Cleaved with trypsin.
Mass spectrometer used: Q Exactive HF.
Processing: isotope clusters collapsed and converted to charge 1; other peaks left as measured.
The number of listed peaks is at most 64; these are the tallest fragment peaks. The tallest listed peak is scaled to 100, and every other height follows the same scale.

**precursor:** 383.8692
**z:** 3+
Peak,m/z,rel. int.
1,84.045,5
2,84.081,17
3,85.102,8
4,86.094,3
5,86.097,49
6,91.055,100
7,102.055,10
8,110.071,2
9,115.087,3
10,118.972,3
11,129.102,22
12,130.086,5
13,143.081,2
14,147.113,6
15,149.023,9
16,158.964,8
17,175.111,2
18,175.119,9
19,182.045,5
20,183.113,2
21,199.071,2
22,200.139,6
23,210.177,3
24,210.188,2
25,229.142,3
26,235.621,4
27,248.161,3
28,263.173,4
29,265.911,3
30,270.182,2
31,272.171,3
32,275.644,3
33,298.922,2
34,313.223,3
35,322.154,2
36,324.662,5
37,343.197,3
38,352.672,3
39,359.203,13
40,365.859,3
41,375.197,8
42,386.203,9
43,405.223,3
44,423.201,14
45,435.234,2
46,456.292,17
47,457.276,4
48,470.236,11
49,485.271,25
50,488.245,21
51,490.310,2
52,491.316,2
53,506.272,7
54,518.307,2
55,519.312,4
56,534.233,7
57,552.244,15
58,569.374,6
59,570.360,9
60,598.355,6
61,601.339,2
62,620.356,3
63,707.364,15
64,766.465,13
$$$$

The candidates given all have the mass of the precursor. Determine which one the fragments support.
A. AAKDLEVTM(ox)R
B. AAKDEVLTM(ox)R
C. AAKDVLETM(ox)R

C

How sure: confident, 99%
Labelled peaks:
  84.045 imm E-H2O
  84.081 imm K-NH3
  86.097 imm L/I
  102.055 imm E
  115.087 a_2
  143.081 b_2
  175.119 y_1
  322.154 y_2
  343.197 int KDV
  359.203 y_3-CH4SO
  386.203 b_4
  423.201 y_3
  457.276 a_5
  485.271 b_5
  488.245 b_9(2+)
  534.233 y_4-H2O
  552.244 y_4
  570.360 a_6
  598.355 b_6